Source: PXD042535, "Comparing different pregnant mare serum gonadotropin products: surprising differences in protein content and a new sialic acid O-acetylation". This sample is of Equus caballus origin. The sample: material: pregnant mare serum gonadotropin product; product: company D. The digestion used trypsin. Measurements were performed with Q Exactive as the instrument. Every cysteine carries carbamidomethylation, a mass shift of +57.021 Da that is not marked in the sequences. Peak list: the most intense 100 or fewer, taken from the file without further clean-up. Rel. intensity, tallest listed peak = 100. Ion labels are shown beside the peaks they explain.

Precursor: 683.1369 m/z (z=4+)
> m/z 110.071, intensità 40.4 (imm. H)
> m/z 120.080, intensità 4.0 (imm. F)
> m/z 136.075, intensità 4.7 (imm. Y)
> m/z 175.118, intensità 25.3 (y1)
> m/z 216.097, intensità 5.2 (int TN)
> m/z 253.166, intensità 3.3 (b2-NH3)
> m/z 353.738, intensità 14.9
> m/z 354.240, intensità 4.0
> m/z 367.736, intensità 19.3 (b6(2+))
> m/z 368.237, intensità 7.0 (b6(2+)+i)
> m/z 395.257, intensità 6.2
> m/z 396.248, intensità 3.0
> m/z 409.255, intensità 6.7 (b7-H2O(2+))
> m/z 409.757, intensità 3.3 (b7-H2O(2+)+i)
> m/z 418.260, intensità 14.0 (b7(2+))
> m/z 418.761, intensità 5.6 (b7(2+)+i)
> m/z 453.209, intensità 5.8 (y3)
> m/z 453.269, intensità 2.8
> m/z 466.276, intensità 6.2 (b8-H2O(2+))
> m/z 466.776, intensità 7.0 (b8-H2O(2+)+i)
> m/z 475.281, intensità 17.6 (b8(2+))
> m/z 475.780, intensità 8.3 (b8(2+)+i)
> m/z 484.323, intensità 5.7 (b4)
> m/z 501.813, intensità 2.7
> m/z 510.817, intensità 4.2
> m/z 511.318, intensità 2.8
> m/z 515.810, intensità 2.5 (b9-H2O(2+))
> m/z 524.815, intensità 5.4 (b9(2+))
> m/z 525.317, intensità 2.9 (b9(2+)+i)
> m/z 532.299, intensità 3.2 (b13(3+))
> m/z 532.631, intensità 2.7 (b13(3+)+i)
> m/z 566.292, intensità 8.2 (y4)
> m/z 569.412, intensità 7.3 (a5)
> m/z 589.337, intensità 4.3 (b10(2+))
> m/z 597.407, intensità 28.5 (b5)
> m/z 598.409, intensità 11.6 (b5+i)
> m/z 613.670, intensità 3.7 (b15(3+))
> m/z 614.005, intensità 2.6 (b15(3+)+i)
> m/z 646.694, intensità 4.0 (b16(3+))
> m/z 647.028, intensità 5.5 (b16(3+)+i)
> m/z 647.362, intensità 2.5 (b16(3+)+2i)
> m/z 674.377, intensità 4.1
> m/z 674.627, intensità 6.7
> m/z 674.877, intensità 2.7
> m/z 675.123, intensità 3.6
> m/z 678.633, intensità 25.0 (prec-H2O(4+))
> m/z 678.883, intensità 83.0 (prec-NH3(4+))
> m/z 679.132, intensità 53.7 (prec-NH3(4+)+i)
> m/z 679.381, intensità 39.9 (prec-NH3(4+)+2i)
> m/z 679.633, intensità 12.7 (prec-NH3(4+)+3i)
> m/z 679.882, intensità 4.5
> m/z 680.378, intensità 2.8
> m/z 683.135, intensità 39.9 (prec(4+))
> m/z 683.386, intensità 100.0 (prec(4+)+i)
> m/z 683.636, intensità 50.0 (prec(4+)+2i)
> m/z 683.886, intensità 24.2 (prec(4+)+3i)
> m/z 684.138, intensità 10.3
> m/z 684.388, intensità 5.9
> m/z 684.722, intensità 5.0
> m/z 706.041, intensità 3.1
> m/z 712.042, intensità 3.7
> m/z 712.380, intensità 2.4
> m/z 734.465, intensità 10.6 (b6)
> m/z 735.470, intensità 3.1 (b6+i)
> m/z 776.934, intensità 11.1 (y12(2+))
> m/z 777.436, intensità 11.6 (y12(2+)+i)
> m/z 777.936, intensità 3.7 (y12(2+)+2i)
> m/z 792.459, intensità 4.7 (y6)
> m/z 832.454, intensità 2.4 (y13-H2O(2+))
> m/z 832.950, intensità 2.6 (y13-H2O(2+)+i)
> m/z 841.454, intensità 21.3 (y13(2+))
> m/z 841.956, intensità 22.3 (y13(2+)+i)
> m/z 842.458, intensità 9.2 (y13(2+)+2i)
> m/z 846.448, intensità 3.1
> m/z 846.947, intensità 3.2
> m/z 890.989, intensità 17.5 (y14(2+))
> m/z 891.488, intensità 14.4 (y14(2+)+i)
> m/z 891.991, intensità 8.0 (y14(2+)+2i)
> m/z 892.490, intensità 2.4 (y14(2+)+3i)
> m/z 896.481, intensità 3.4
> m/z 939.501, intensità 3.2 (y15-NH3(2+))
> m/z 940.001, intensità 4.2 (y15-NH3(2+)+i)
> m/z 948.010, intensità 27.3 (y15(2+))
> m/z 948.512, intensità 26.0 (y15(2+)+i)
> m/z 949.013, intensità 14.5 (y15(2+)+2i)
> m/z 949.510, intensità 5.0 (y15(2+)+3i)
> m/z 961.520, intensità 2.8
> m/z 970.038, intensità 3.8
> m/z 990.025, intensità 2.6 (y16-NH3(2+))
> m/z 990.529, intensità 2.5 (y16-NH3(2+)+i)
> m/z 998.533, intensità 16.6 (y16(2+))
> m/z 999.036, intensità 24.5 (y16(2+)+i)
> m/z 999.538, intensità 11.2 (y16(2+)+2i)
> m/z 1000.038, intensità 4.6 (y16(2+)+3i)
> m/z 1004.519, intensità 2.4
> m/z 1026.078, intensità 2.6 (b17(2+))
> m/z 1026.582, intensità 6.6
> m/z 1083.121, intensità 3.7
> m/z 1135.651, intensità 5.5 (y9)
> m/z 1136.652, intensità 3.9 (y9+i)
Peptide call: IRTLLHTNVEFNRPFVLIIYDR
How sure: 99%
Runners-up: none
Precursor error: +0.3 ppm | Matched intensity: 89% | Backbone bonds with an ion: 14 of 21 | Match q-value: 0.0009 | Termini: one end was not made by the enzyme